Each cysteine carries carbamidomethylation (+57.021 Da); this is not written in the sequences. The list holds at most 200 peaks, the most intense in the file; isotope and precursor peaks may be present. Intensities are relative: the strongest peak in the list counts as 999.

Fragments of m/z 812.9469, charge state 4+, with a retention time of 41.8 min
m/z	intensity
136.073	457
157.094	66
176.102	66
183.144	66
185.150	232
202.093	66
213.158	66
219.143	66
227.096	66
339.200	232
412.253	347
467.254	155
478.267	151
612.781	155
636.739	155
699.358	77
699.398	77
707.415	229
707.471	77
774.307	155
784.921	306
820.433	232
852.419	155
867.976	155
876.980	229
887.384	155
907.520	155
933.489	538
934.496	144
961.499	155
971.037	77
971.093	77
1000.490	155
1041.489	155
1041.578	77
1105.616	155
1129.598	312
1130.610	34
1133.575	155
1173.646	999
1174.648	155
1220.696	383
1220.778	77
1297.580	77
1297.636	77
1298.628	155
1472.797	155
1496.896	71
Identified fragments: 933.489 y9, 467.254 y9^2, 1129.598 y11 +PV, 784.921 y15^2, 876.980 y17^2 +PS, 412.253 b4, 907.520 b9, 1220.696 b12 +VVD, 867.976 y17-H2O^2, 339.200 QPL internal, 136.073 Imm-Y, 934.496 y9+i, 1130.610 y11+i
Candidate: IAVQPLLDGVVDYLPSPLQTPVPEITASTSK, 60% / something unlisted, 40%
Observed mass: 3247.758 Da

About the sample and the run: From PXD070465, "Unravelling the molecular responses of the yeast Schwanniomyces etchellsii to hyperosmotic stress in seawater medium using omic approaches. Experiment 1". Enzyme: trypsin. The instrument was TripleTOF 6600+.